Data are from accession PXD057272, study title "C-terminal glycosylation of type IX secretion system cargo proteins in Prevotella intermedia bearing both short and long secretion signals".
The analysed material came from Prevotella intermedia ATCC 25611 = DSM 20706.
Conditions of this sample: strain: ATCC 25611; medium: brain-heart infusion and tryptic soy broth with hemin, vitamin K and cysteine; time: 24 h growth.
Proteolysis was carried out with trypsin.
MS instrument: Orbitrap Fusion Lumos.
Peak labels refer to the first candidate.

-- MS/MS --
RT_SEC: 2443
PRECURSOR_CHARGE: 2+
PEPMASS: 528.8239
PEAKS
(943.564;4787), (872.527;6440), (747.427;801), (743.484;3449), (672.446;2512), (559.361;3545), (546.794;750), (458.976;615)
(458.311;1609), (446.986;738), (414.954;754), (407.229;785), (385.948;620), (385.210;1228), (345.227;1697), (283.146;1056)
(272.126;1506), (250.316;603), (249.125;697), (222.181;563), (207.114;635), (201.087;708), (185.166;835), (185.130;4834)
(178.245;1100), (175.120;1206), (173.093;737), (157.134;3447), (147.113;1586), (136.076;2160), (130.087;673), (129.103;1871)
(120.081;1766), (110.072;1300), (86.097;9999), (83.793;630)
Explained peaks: 175.120 is y1+; 345.227 is y3+; 458.311 is y4+; 559.361 is y5+; 672.446 is y6+; 743.484 is y7+; 872.527 is y8+; 943.564 is y9+; 185.130 is b2+; 385.210 is b4+; 157.134 is a2+; 173.093 is internal AE-CO; 201.087 is internal AE; 272.126 is internal AEA; 86.097 is imm L/I
Top candidate: IAEALTLGLR [very strong]
Modifications: none | Matched intensity: 70% | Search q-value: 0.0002